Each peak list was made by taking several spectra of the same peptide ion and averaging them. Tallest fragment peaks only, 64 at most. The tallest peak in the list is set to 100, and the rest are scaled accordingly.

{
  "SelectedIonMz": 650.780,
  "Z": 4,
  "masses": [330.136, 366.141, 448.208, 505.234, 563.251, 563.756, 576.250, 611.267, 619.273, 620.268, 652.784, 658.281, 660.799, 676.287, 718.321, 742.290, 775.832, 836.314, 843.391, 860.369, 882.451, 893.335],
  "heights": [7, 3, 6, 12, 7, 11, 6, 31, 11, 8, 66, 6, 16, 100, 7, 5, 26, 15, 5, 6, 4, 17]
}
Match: ALSHPAHEFC(cam)AVGGDASGC(cam)GGGGDGTR (prob. 90%)
Chemical formula: C104H158N36O39S2
Calculated mass: 2599.0928 Da
Share of listed intensity explained: 63%
Bonds covered: 9 of 26
Order taken from the database: A1-E8, F9-A11, G13-S17, D24-R27
What each peak is: y(8)-NH3++ at 330.14, y(4)+ at 448.21, y(5)+ at 505.23, b(11)++ at 611.27, y(7)+ at 619.27, y(7)+ isotope at 620.27, y(8)-H2O+ at 658.28, b(12)++ at 660.80, y(8)+ at 676.29, int(PAHEFC(cam)) at 742.29, y(9)+ at 836.31, b(8)+ at 843.39, y(10)+ at 893.34

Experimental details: Species: Zea mays. Note that fragmentation was by CID.